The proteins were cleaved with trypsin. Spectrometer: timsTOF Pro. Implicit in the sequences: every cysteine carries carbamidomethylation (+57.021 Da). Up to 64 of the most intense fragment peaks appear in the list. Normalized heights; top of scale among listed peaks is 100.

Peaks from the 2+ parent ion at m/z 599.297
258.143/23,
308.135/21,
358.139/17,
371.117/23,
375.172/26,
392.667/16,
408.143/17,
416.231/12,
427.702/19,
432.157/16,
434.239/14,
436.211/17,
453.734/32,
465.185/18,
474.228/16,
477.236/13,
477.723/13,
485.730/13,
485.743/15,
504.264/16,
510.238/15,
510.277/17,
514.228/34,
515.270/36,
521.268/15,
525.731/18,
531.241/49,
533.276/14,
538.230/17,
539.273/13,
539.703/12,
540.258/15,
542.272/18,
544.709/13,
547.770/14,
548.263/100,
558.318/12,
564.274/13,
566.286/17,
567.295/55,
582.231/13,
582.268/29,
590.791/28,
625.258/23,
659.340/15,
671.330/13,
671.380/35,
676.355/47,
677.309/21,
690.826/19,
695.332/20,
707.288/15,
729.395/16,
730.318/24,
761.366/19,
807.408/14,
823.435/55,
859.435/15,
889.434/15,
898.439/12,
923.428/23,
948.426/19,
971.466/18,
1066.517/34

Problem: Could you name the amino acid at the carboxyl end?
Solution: Lysine, K.

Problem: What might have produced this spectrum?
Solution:
* NLM[Oxidation]FKDSAQK (almost certain)

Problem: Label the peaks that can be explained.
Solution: y5 548.263; y7 823.435; y5-NH3 531.241; y6 676.355; y9-NH3 1066.517; y8-CH4SO²⁺ 453.734; precursor-NH3²⁺ 590.791; b3 375.172; y2-NH3 258.143; b8 923.428; y9²⁺ 542.272; b3-NH3 358.139; internal-M[Oxidation]FKD 538.230; y9-CH4SO²⁺ 510.277; b8-CH4SO 859.435; y8²⁺ 485.743; y6-NH3 659.340; y9-H2O²⁺ 533.276

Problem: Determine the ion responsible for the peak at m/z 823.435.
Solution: The peak at m/z 823.435 is the ion y7, which here means the last 7 residues (FKDSAQK), charge 1+.

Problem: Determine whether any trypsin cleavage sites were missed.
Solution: Number missed: 1, directly after K5.

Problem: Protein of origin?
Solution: Serotransferrin-1 (tf1, P80426, Salmo salar), residues 293 to 302; the same sequence is also encoded elsewhere (other genes: 7).